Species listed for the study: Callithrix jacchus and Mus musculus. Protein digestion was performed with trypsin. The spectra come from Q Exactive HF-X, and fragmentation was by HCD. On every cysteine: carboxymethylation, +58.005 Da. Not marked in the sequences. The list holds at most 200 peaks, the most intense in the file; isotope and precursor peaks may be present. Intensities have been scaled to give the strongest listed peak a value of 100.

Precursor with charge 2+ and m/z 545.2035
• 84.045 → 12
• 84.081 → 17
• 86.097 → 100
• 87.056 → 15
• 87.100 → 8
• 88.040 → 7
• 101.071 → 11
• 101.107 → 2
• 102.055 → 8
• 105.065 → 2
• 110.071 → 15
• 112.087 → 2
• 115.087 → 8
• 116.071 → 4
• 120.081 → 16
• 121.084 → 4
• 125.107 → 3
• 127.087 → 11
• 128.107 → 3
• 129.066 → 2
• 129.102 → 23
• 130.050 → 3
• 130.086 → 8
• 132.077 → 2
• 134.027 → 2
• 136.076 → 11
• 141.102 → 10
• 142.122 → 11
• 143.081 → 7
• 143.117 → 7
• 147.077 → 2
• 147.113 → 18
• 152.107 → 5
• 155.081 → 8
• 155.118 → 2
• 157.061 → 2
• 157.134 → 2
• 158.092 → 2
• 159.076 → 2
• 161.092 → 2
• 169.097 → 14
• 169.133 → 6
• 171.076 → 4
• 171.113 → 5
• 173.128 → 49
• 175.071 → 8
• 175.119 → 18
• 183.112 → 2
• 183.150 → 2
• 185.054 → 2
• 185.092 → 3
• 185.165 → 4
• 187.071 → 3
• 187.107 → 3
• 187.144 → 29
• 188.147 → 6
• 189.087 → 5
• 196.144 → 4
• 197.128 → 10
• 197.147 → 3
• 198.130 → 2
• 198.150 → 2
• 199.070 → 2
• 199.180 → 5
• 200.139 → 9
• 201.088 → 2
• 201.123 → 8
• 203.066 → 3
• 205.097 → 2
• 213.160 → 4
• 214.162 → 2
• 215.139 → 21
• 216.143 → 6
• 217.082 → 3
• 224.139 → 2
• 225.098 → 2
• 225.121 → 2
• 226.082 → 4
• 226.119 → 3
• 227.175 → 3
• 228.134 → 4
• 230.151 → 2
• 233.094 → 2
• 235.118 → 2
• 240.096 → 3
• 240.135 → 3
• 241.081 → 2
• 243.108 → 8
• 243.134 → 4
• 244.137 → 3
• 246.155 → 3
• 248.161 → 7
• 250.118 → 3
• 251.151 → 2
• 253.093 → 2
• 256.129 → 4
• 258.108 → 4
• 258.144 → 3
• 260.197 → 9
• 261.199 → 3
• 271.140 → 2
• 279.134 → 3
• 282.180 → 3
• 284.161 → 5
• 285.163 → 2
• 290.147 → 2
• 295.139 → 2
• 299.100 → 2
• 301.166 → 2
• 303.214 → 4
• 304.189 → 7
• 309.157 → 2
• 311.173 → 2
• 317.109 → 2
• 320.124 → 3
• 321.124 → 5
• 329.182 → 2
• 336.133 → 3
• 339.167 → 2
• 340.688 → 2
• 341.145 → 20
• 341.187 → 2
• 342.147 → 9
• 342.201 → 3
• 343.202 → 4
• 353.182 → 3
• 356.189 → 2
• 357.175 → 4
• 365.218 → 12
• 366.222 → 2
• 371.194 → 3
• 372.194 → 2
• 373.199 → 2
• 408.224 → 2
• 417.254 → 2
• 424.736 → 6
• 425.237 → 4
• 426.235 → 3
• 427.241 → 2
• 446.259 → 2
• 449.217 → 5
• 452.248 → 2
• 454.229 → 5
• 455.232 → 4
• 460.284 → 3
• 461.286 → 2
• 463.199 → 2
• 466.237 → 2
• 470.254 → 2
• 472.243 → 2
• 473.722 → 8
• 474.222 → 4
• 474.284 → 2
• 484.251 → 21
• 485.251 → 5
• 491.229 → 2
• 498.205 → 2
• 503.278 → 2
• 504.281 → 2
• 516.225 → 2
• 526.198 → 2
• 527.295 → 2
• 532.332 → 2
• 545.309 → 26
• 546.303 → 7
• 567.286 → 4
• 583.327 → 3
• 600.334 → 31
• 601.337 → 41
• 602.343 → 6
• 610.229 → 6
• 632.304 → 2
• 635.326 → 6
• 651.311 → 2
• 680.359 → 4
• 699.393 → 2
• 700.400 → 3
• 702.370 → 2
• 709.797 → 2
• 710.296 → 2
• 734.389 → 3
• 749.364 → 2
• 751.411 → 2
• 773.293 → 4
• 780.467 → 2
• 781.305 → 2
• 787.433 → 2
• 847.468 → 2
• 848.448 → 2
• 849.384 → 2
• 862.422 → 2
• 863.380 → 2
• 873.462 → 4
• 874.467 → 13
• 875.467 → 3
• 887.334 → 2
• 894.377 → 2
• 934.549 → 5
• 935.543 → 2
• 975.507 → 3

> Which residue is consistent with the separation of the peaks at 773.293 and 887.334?
The peaks are 114.041 apart, matching asparagine (N) with residue mass 114.043.

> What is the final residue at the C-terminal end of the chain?
Arginine (R)

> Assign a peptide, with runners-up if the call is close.
#1 DSNYCLCR 0.99

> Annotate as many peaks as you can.
y_1 175.119, y_2 336.133, y_3 449.217, y_4 610.229, y_5 773.293, y_6 887.334, b_2 203.066, b_3 317.109, y_1-NH3 158.092, b_2-H2O 185.054, b_3-H2O 299.100, a_1 88.040, a_2 175.071, imm. L/I 86.097, imm. N 87.056, imm. R-NH3 112.087, imm. Y 136.076, imm. L/I isotope 87.100
Likely also present: LTSSVPGADIK, charge 2, m/z 544.30; its peaks: y_1 147.113, b_2 215.139, y_2 260.197, y_4 446.259, y_5 503.278, y_6 600.334, y_9 873.462